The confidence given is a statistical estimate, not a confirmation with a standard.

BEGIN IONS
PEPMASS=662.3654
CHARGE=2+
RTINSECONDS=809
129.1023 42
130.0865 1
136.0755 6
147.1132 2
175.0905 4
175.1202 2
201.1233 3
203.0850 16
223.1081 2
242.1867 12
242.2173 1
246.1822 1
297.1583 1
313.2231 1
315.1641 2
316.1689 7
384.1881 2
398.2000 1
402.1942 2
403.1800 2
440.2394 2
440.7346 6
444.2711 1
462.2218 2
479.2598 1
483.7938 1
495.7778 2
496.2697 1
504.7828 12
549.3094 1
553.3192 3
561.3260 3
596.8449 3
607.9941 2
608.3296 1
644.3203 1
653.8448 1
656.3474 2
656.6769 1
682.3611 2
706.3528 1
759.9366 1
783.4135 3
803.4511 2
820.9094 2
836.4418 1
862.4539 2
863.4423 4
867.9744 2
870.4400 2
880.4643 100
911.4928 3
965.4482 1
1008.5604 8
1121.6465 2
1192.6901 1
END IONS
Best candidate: MALKPTELHQR
Assignment confidence: 99%
Modified residues: none
Elemental formula: C57H98N18O16S
Precursor error: +2.5 ppm
Matched intensity: 68%
Backbone bonds with an ion: 9 of 10
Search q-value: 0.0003
Observed mass: 1322.716 Da
Termini: one end was not made by the enzyme
Peak assignments:
  175.0905 a2
  175.1202 y1
  203.0850 b2
  242.1867 internal LK
  313.2231 internal ALK
  316.1689 b3
  440.2394 y3
  440.7346 y7++
  444.2711 b4
  495.7778 y8-H2O++
  496.2697 y8-NH3++
  504.7828 y8++
  553.3192 y4
  561.3260 y9++
  596.8449 y10++
  653.8448 precursor-NH3++
  682.3611 y5
  706.3528 internal PTELHQ
  783.4135 y6
  862.4539 y7-H2O
  863.4423 y7-NH3
  880.4643 y7
  1008.5604 y8
  1121.6465 y9
  1192.6901 y10

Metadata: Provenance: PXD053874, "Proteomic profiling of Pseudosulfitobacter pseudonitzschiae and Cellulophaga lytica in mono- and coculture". The study's record names Cellulophaga lytica and Pseudosulfitobacter pseudonitzschiae. Recorded for this sample: material: cells from agar colonies; medium: RMAR agar (1.2% agar). Protein digestion was performed with trypsin. Fragment spectra were generated by HCD and measured on Orbitrap Exploris 480.